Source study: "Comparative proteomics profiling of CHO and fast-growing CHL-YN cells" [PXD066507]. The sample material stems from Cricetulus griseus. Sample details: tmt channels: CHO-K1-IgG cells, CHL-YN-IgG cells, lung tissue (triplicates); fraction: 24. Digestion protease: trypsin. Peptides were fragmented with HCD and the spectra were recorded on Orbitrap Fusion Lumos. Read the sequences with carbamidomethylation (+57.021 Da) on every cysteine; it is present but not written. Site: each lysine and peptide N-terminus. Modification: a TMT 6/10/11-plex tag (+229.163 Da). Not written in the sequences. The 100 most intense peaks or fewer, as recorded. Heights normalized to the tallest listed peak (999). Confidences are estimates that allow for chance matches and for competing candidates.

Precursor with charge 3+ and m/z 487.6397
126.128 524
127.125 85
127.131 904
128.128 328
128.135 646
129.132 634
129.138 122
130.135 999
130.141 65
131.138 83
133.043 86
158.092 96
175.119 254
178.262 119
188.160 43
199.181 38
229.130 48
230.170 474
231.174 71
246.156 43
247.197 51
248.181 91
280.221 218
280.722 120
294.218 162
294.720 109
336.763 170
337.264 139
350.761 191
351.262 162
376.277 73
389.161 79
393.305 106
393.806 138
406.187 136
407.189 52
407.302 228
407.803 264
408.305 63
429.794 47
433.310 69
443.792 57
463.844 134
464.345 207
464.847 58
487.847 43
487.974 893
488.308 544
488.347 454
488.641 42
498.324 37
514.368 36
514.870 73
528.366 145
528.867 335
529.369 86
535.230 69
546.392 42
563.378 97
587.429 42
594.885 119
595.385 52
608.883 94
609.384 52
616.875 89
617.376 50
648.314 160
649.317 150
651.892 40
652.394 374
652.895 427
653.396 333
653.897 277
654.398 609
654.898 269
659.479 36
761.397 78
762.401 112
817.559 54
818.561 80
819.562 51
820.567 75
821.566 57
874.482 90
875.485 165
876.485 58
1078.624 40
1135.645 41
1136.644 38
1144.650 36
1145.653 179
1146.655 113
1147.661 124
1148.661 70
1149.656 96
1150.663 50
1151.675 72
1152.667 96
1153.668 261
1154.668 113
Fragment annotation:
ion	m/z
y1 +R	175.119
y2 +A	246.156
y3 +C	406.187
y4 +E	535.230
y5 +L	648.314
y6 +I	761.397
y7 +L	874.482
b1 +K	587.429
b1²⁺	294.218
b2²⁺ +L	350.761
b3²⁺ +I	407.302
b4²⁺ +L	463.844
b5²⁺ +E	528.366
y1-NH3	158.092
y2-NH3	229.130
y3-NH3	389.161
C(cam) immonium	133.043
tag ion	230.170
reporter ion	126.128
reporter ion	127.125
reporter ion	127.131
reporter ion	128.128
reporter ion	128.135
reporter ion	129.132
reporter ion	129.138
reporter ion	130.135
reporter ion	130.141
reporter ion	131.138
tag ion isotope	231.174
b1²⁺ isotope	294.720
b2²⁺ isotope	351.262
y3 isotope	407.189
Suggested sequence: KLILECAR 0.99
Modified residues: only the fixed ones | Elemental formula: C59[13C]8H119N15[15N]2O16S | Monoisotopic mass: 1459.8951 Da | Matched intensity: 43% | Organism: Cricetulus griseus | Observed mass: 1459.897 Da